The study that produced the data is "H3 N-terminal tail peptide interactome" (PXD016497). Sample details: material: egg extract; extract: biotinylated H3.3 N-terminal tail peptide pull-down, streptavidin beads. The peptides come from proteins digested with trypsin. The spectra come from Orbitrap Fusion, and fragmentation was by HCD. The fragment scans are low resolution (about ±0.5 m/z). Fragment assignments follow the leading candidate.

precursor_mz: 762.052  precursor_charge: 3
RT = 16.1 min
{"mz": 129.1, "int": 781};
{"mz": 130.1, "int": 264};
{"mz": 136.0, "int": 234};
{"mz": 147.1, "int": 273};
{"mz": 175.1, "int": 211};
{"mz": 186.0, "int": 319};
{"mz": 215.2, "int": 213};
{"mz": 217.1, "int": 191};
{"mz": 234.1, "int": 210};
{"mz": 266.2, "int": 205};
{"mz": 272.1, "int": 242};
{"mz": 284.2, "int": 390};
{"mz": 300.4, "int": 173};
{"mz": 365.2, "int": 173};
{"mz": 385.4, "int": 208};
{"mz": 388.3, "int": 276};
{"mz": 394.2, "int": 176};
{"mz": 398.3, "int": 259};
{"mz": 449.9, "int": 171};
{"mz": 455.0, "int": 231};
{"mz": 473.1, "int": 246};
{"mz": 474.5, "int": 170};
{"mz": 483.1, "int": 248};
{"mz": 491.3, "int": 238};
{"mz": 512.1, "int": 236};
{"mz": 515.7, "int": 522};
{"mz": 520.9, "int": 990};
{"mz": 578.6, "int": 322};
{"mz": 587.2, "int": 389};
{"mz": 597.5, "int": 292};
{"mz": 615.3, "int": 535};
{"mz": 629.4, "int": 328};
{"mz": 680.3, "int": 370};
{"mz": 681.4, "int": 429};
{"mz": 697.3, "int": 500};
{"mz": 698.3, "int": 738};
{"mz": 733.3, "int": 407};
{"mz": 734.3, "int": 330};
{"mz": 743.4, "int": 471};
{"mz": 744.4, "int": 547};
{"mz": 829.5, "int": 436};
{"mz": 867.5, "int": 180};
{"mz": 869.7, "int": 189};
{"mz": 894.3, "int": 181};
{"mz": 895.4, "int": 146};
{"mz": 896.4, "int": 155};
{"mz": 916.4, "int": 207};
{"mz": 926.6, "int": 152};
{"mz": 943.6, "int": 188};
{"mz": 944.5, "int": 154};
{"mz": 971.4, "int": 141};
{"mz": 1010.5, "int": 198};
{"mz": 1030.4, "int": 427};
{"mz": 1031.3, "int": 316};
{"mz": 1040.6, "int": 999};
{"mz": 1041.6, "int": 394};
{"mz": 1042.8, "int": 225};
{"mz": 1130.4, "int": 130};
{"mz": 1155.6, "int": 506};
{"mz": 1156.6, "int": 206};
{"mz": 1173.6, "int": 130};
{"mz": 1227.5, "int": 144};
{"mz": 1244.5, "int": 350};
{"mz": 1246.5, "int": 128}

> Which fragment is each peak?
y1+ +K at 147.1, y3+ +LQ at 388.3, y5+ +LK at 629.4, y7+ +AE at 829.5, y8+ +N at 943.6, y9+ +P at 1040.6, y9++ at 520.9, y10+ +D at 1155.6, y10++ at 578.6, b8++ at 394.2, b9+ +E at 916.4, b10+ +N at 1030.4, b10++ at 515.7, b12+ +VD at 1244.5, y8-NH3+ at 926.6, b12-NH3+ at 1227.5, b10+ iso1 at 1031.3, y9+ iso1 at 1041.6, y10+ iso1 at 1156.6

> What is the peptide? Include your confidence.
AGKENAESENVDPNAELKLQK
ID confidence: 0.99

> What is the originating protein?
Protein B4-like (h1-8.L, A0A1L8GPI9), residues 121 to 141.

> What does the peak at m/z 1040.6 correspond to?
m/z 1040.6 is labelled y9+, which refers to the last 9 residues (PNAELKLQK), charge 1+.

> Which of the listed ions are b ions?
b8, b9, b10 and b12.